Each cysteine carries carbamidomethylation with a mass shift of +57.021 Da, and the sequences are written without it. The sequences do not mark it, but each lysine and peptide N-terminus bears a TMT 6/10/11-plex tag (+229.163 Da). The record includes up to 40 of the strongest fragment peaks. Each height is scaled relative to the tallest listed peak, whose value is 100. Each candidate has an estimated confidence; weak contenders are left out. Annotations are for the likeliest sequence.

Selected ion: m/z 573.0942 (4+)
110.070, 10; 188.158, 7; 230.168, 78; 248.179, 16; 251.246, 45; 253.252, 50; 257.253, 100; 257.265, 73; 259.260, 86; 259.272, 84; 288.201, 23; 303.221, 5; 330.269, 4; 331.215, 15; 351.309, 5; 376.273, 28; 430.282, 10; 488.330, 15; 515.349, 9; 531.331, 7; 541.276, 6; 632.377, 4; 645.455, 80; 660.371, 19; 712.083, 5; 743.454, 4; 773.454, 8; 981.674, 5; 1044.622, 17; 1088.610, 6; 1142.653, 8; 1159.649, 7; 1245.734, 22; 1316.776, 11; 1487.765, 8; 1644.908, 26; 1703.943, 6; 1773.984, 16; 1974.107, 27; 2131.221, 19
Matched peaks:
376.27,y1 +K
645.46,y3 +LR
1044.62,y7
1159.65,y8 +D
331.22,b1 +T
430.28,b2 +V
531.33,b3 +T
660.37,b4 +E
773.45,b5 +I
1245.73,b7 +KD
1316.78,b8 +A
1644.91,b11 +VND
515.35,y2-NH3
743.45,y4-NH3
303.22,a1
632.38,a4
230.17,intact tag
Putative peptide: TVTEIKDAVNDLRK
Reliability: 0.99
Competing matches: none
Molecular formula: C92[13C]12H180N23[15N]3O30
Monoisotopic mass: 2288.3672 Da
Error: -8.5 ppm
Matched intensity: 36%
Bonds covered: 10 of 13
Protein: VWFD domain-containing protein (MGAL_10B075027, A0A8B6DL53)
Organism: Mytilus galloprovincialis
Neutral mass: 2288.348 Da
Residues the ladder does not order: V9-D11, L12-R13

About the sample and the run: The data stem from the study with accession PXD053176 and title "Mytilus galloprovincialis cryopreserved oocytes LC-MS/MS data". Biological source: Mytilus galloprovincialis. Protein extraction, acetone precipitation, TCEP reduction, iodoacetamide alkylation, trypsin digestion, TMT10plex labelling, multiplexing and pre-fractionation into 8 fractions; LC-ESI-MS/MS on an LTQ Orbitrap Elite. Conditions of this sample: material: oocytes; multiplexed conditions: seawater control, DMSO 1.5 M, ethylene glycol 1.5 M, each cryoprotectant with flash freezing or monitored slow freezing; fraction: 7. Proteins were digested with trypsin. The peptides were measured on LTQ Orbitrap Elite.